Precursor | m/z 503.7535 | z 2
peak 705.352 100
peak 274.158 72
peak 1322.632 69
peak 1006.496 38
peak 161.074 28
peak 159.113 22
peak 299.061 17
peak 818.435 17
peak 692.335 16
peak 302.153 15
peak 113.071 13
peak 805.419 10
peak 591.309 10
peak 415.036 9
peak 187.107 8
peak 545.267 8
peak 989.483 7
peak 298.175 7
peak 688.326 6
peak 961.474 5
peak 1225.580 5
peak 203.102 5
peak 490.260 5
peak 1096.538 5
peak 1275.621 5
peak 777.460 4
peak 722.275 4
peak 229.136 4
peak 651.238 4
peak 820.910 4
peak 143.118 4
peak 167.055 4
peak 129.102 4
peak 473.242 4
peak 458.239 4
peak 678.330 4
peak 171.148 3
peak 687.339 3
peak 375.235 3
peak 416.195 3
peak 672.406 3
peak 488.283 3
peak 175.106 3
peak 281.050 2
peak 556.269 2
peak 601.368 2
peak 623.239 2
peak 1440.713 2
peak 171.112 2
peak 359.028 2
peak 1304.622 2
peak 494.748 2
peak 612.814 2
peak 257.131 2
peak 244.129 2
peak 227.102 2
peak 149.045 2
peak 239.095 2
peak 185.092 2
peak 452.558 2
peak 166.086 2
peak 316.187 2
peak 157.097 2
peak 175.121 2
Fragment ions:
m/z 175.121: y1 +R
m/z 375.235: y3 +LS
m/z 490.260: y4 +D
m/z 591.309: y5 +T
m/z 705.352: y6 +N
m/z 818.435: y7 +I
m/z 302.153: b2 +(cam)-MI
m/z 416.195: b3 +N
m/z 687.339: y6-H2O
m/z 688.326: y6-NH3
m/z 161.074: a1
m/z 274.158: a2
m/z 494.748: p-H2O++
m/z 1006.496: p
Peptide: (cam)-MINTDLSR
Confidence in the match: weak, 60%
Alternatives: M(cam)INTDLSR - very weak, 30%
Protein match: Large ribosomal subunit protein uL4 (RPL4, P36578); Protein positions: 284-291

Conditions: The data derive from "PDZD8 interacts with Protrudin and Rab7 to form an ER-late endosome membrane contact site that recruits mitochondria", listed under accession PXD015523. Source organism: Homo sapiens. Conditions of this sample: strain: HCT116; material: cells; treatment: DSP crosslinking; extract: immunoprecipitation, on-bead tryptic digest. The peptides come from proteins digested with trypsin. The instrument in this experiment was Q Exactive Plus. Where isotope peaks gave a fragment's charge, it was converted to its singly charged m/z.